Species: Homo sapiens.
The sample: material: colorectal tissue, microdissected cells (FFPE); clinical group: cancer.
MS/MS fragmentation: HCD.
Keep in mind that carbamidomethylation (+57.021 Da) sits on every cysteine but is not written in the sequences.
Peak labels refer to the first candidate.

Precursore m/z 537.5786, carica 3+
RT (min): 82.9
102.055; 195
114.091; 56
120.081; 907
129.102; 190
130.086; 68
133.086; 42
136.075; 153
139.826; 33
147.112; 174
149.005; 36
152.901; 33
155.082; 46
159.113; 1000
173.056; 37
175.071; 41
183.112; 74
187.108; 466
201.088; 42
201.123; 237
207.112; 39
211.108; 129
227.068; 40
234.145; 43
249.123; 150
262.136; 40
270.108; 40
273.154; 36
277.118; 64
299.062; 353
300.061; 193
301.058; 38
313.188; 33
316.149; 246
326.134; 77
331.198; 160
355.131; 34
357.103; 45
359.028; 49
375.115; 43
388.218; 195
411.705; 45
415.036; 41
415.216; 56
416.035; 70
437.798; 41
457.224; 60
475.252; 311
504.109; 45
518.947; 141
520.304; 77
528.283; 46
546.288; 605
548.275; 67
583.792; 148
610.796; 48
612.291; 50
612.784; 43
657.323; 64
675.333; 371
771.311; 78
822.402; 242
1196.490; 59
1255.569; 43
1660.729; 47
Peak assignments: imm(E) = 102.055, imm(F) = 120.081, y1-H2O = 129.102, y1-NH3 = 130.086, y1 = 147.112, int. GP = 155.082, a2 = 159.113, int. DG = 173.056, b2 = 187.108, int. EA = 201.088, y2 = 234.145, int. FE-CO = 249.123, int. FE = 277.118, y3-H2O = 313.188, b3 = 316.149, y3 = 331.198, int. DGN(deam)S = 375.115, y4 = 388.218, y8^2+ = 411.705, b4 = 415.216, y5 = 475.252, y6-H2O = 528.283, y6 = 546.288, y7-H2O = 657.323, y7 = 675.333, b8-H2O = 771.311, y8 = 822.402, y12 = 1196.490
Ranked matches:
  SVEVDGN(deam)SFEASGPSK (confidence 0.99)
PTMs: deamidation on N7 | Precursor error: +2.0 ppm | Protein match: Interleukin enhancer-binding factor 3 (ILF3, Q12906) | Residues: 435-450 | Protein's organism: Homo sapiens | Residues the ladder does not order: S1-V2, D5-S8